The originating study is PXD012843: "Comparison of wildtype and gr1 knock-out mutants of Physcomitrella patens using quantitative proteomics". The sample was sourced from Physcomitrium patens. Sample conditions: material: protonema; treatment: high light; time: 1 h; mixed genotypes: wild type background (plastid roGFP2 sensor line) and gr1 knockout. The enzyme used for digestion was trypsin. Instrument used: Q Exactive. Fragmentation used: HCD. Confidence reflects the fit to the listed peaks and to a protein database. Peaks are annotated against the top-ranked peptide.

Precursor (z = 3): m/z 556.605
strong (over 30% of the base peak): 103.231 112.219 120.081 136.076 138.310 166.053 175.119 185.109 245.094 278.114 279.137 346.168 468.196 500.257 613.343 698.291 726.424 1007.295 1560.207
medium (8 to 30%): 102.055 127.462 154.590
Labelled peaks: y1 = 175.12, y4 = 500.26, y5 = 613.34, y6 = 726.42, b6 = 698.29, int(PM(+15.99)) = 245.09, immonium E = 102.06
Proposed peptides:
* C(+57.02)HAVTEPM(+15.99)IISTHR (probable, 90%)
Modified residues: carbamidomethylation on C1 and oxidation on M8
Backbone bonds with an ion: 5 of 13
Source protein: Lipoxygenase (LOC112292633, A9U1H4)
Residues: 587-600
Precursor neutral mass: 1666.793 Da
Residues the ladder does not order: C1-E6, P7-M8, S11-H13